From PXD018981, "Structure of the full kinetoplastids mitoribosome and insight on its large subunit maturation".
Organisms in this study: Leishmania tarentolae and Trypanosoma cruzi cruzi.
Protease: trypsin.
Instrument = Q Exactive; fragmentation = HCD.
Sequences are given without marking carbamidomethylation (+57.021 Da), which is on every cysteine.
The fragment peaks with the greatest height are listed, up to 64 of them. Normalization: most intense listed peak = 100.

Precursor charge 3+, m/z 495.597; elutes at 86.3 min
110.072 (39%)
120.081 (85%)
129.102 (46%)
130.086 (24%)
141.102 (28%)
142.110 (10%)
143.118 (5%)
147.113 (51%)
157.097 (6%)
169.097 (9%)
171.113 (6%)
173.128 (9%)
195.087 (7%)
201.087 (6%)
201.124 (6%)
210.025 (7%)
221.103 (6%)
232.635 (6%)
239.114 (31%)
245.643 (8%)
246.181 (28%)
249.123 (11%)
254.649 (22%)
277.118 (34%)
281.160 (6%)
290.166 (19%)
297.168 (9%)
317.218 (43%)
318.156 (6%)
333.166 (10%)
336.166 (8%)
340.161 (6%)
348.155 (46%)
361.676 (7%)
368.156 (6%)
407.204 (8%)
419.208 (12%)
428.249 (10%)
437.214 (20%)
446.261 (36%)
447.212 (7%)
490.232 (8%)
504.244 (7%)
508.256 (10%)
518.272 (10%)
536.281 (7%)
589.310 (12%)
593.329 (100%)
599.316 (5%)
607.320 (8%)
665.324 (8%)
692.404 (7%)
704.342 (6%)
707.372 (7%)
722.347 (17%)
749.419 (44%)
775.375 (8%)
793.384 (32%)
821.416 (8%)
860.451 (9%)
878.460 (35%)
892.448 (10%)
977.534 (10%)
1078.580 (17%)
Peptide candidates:
- APTHTVEGVFEAVK: 0.99
Elemental formula: C67H105N17O21 | Theoretical neutral mass: 1483.7671 Da | Explained intensity: 84% | Bond coverage: 12 of 13 | Protein match: Uncharacterized protein (LtaPh_3618400, A0A640KW77) | Protein positions: 264-277 | Protein's organism: Leishmania tarentolae
Peak labels: 147.113 = y1+, 246.181 = y2+, 317.218 = y3+, 446.261 = y4+, 593.329 = y5+, 297.168 = y5++, 692.404 = y6+, 749.419 = y7+, 878.460 = y8+, 977.534 = y9+, 1078.580 = y10+, 707.372 = y13++, 169.097 = b2+, 407.204 = b4+, 508.256 = b5+, 607.320 = b6+, 793.384 = b8+, 892.448 = b9+, 129.102 = y1-H2O+, 130.086 = y1-NH3+, 428.249 = y4-H2O+, 860.451 = y8-H2O+, 599.316 = y11-H2O++, 589.310 = b6-H2O+, 775.375 = b8-H2O+, 141.102 = a2+, 143.118 = internal AV-CO, 157.097 = internal GV, 171.113 = internal AV, 173.128 = internal TV-CO, 201.087 = internal EA, 201.124 = internal TV, 221.103 = internal TH-H2O, 239.114 = internal TH, 249.123 = internal FE-CO, 277.118 = internal FE, 318.156 = internal PTH-H2O, 336.166 = internal PTH, 340.161 = internal THT, 348.155 = internal FEA, 437.214 = internal PTHT, 536.281 = internal PTHTV, 665.324 = internal PTHTVE, 110.072 = Imm-H, 120.081 = Imm-F